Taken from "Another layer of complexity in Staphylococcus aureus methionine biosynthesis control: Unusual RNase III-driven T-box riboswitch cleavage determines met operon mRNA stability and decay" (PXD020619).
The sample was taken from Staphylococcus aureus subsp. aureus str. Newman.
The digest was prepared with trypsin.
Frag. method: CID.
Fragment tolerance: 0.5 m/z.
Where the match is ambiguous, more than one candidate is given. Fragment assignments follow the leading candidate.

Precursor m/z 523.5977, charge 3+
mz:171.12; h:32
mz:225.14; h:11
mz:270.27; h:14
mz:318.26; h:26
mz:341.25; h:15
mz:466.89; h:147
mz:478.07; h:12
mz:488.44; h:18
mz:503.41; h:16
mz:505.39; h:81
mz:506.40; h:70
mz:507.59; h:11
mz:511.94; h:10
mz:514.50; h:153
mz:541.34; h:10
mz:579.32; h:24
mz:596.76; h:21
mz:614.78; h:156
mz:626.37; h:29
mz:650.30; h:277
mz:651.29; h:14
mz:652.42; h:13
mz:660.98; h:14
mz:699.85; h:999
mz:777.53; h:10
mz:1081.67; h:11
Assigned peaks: 318.26 is y2, 514.50 is y9^2+, 579.32 is y10^2+, 614.78 is y11^2+, 650.30 is y12^2+, 699.85 is y13^2+, 466.89 is y13^3+, 171.12 is b2, 341.25 is b4, 541.34 is b6, 626.37 is b13^2+
Peptide: AVVAAEDSGK(+8)AEDYK(+8)
Probability correct: 90%
Modified residues: a heavy SILAC label on K10 and a heavy SILAC label on K15 | Chemical formula: C54[13C]12H105N13[15N]4O26 | Calculated monoisotopic mass: 1567.7701 Da | Precursor mass error: +0.8 ppm | Matched intensity: 85% | Backbone bonds with an ion: 6 of 14 | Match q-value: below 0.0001 | Taxon: Staphylococcus aureus | Residues whose order the peaks leave open: A1-V2, D7-D13, Y14-K15